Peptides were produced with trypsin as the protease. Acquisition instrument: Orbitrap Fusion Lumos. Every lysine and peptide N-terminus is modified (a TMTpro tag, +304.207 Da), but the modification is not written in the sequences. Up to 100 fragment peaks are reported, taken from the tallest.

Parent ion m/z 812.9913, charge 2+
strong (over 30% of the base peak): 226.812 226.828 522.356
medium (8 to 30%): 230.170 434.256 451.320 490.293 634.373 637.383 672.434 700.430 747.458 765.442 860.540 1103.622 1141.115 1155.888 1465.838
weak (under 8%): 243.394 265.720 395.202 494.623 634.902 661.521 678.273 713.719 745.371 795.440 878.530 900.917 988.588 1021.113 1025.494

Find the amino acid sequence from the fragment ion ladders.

The precursor sits at m/z 812.9913 with charge 2+, so the neutral mass is 1623.968 Da.

Reading the y ions from the C-terminus, with water plus a proton (19.018) as the start:
y1 451.320: +432.302 = K(+304.21)
y2 522.356: +71.036 = A
y3 637.383: +115.027 = a gap consistent with D
y4 765.442: +128.059 = Q
y5 878.530: +113.088 = L/I
Gap between the last y ion and the whole peptide (MH+): 746.45 = a gap (residues unknown)

From a start of one proton (1.007), the b ions read from the N-terminal end:
b1 434.256: +433.249 = E with the terminal +304.21
b3 634.373: +200.117 = a mass that would fit L/I + S, or T + V
b4 747.458: +113.085 = L/I
b5 860.540: +113.082 = L/I
b6 988.588: +128.048 = Q
b7 1103.622: +115.034 = a gap consistent with D
What remains between the final b ion and the whole peptide (MH+, less water)? 503.34 = a mass that would fit A + K(+304.21)

Together the steps give E[gap 200.117]LLQ[gap 115.034]AK, with each open stretch written as its mass. L = Leu or Ile.

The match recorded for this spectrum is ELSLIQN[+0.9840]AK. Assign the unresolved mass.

200.117 = LS (calculated 200.116)
115.034 = N[+0.9840] (calculated 115.027)
Whole peptide: calculated 1623.969 Da, measured 1623.968.

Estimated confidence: very high, 99%
Marked peaks: 434.256 [b1] | 451.320 [y1] | 522.356 [y2] | 634.373 [b3] | 637.383 [y3] | 747.458 [b4] | 765.442 [y4] | 860.540 [b5] | 878.530 [y5] | 988.588 [b6] | 1103.622 [b7]